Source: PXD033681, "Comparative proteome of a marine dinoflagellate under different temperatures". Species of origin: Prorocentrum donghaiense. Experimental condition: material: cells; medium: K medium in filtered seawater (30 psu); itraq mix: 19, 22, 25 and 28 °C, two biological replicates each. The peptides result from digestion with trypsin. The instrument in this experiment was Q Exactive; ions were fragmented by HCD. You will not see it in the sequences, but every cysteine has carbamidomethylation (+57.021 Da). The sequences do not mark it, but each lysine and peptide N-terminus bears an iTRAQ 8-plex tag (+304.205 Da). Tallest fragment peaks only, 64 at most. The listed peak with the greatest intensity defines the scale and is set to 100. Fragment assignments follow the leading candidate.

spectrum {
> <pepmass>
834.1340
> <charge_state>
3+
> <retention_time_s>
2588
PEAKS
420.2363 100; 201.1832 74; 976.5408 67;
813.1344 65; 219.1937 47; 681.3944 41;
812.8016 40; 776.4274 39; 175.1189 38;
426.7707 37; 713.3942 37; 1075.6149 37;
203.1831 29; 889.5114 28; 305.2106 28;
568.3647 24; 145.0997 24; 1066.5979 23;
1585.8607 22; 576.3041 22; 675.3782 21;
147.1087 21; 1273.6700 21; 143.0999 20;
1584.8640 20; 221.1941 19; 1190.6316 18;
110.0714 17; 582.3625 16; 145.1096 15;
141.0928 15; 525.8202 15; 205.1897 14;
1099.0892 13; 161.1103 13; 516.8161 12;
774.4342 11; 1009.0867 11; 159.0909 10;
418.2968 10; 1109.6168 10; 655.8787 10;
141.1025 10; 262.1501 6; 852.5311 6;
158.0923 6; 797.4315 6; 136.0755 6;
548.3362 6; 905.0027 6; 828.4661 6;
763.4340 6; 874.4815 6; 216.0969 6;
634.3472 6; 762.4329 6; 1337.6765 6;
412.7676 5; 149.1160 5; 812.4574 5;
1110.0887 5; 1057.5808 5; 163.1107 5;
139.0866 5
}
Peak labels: y1 175.1189; y2 262.1501; y5 576.3041; y6 675.3782; y7 776.4274; y8 889.5114; y9 976.5408; y10 1075.6149; y11 1190.6316; y12 1337.6765; b1 420.2363; b2 852.5311; b2²⁺ 426.7707; b4²⁺ 525.8202; b5²⁺ 582.3625; b6²⁺ 655.8787; b7²⁺ 713.3942; y1-NH3 158.0923; y10-H2O 1057.5808; y12-CH4SO 1273.6700; b4-H2O²⁺ 516.8161; b9-H2O²⁺ 797.4315; b11-NH3²⁺ 905.0027; prec-CH4SO³⁺ 812.8016; prec-NH3³⁺ 828.4661; internal SQ 216.0969; cleaved tag 305.2106; prec-CH4SO³⁺+i 813.1344
Best hit: DKPTIM(ox)DVSLTVSQVSR
Confidence: firm
Not ruled out: none in contention
PTMs: oxidation on M6
Monoisotopic mass: 2499.3828 Da
Precursor error: -1.0 ppm
Explained intensity: 55%
Bond coverage: 13 of 16
Neutral mass: 2499.380 Da